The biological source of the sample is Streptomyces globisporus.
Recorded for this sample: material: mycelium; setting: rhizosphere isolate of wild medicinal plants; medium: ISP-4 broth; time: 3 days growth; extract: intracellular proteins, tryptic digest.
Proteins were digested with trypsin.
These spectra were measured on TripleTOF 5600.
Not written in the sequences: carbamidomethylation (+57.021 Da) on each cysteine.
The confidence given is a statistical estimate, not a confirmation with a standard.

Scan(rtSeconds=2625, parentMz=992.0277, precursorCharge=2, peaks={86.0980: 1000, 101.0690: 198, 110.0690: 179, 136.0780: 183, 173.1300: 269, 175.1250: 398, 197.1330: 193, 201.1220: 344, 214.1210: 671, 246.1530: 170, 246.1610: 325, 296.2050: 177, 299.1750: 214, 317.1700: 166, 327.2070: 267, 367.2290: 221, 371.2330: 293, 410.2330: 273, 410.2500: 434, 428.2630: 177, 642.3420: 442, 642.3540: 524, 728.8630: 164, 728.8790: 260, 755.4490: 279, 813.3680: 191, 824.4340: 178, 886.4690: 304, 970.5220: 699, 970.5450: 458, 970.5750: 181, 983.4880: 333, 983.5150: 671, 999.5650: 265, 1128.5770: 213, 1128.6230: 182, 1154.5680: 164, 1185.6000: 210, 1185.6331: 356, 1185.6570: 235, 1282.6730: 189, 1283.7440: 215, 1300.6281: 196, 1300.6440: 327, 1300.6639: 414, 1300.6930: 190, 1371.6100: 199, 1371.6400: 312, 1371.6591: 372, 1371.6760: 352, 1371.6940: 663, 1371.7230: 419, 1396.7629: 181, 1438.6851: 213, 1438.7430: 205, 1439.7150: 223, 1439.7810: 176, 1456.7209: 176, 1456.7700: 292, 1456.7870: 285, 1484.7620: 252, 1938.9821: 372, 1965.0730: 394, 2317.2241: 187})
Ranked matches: {"SLIGQIADGEIMLPEIQR": 0.99}
Modified residues: none
Precursor mass error: -4.9 ppm
From protein: DUF262 domain-containing protein (D3105_00430, A0A423V7F3)
Order not fixed by the main ion series: S1-L2, I3-G4, E15-R18
Peaks accounted for: 86.10 imm. L/I; 983.52 parent-NH3++; 1371.69 y12+; 642.35 y5+; 1300.66 y11+; 1185.63 y10+; 201.12 b2+; 886.47 y7+; 371.23 b4+; 755.45 y6+; 173.13 a2+; 999.57 y8+; 1484.76 y13+; 1438.74 b14+; 1128.62 y9+